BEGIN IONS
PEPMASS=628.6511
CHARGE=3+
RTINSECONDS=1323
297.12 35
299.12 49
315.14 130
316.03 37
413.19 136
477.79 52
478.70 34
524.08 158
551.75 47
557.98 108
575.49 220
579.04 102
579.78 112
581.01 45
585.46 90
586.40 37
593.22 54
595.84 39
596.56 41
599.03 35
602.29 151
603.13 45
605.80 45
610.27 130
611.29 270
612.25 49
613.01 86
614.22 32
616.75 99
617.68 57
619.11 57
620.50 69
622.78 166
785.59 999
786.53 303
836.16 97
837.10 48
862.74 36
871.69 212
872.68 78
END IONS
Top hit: AAATPSTDSKPEPAVDQAK (90%)
PTMs: none; Molecular formula: C79H130N22O31; Bond coverage: 6 of 18; Stretches of unproven order: P5-D8, S9-K10, P11-E12, P13-K19
Labelled peaks:
477.79: y9(2+)
585.46: y11(2+)
785.59: y15(2+)
524.08: y15(3+)
836.16: y16(2+)
557.98: y16(3+)
871.69: y17(2+)
315.14: b4
579.04: b12(2+)
297.12: b4-18
622.78: prec-18(3+)

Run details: Untargeted LC-MS runs of samples labelled Opuntia (prickly pear cactus), in two groups coded E and EndoR that were acquired on different occasions. Protease: trypsin. Fragmentation was carried out by CID. The fragment scans are low resolution (about ±0.5 m/z).